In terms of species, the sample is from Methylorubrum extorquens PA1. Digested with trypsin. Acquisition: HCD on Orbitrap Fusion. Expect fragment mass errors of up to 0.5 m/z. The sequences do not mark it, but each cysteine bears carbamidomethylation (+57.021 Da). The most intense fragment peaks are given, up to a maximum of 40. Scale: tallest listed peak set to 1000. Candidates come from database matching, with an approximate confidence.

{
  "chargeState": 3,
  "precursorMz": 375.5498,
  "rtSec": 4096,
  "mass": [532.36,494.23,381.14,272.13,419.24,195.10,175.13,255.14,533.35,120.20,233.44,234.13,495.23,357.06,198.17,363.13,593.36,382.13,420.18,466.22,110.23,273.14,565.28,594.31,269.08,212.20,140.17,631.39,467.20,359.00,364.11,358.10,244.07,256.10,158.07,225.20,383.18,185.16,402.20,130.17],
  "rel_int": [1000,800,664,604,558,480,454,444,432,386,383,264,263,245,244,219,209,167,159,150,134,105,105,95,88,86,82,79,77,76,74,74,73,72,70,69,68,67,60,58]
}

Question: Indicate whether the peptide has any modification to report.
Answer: No, there is none to report.

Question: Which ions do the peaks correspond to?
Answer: 175.13 = y1 | 272.13 = y2 | 419.24 = y3 | 532.36 = y4 | 631.39 = y5 | 195.10 = b2 | 381.14 = b3 | 593.36 = b5 | 158.07 = y1-NH3 | 255.14 = y2-NH3 | 402.20 = y3-NH3 | 363.13 = b3-H2O | 466.22 = y7 2+ or a4 | 494.23 = b4 or y8 2+ | 120.20 = imm F | 364.11 = b3-H2O isotope | 382.13 = b3 isotope | 420.18 = y3 isotope | 533.35 = y4 isotope | 594.31 = b5 isotope

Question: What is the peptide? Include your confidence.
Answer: HGWLVLFPR
Probability correct: 99%